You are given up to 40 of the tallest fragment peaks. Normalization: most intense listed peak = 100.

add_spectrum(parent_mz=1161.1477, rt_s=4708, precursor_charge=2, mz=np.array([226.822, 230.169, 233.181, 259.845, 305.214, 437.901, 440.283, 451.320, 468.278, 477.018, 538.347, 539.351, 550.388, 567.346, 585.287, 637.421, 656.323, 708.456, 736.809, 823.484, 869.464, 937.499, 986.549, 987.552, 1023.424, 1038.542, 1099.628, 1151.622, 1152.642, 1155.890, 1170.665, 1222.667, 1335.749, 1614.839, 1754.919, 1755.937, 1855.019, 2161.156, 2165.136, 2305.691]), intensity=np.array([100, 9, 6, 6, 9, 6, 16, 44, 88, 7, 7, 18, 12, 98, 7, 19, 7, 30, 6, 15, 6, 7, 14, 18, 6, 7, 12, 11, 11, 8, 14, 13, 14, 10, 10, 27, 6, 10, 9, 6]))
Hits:
1. [TMTpro]-YVPSGETLAIYDASVK[TMTpro]	0.99
Formula: C94[13C]14H171N19[15N]4O32 | Theoretical neutral mass: 2320.2812 Da | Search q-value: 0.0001 | Source protein: Aconitate hydratase (acnA, Q6MIH9) | Residues: 744-759 | Protein's organism: Bdellovibrio bacteriovorus
Peak annotations: 567.35 is b2 | 468.28 is b1 | 451.32 is y1 | 708.46 is y4 | 637.42 is y3 | 539.35 is a2 | 440.28 is a1 | 823.48 is y5 | 986.55 is y6 | 1335.75 is b10 | 1170.67 is y8 | 1222.67 is b9 | 550.39 is y2 | 1099.63 is y7 | 1151.62 is b8 | 1152.64 is prec-17^2 | 305.21 is whole tag | 937.50 is b6 | 585.29 is PSGETL internal | 1038.54 is b7 | 869.46 is y14-17^2

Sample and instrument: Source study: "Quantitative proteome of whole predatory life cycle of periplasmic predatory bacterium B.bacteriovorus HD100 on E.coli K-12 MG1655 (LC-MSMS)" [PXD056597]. In terms of species, the sample is from Bdellovibrio bacteriovorus HD100. Digestion protease: trypsin. Instrument for these spectra: Orbitrap Fusion Lumos.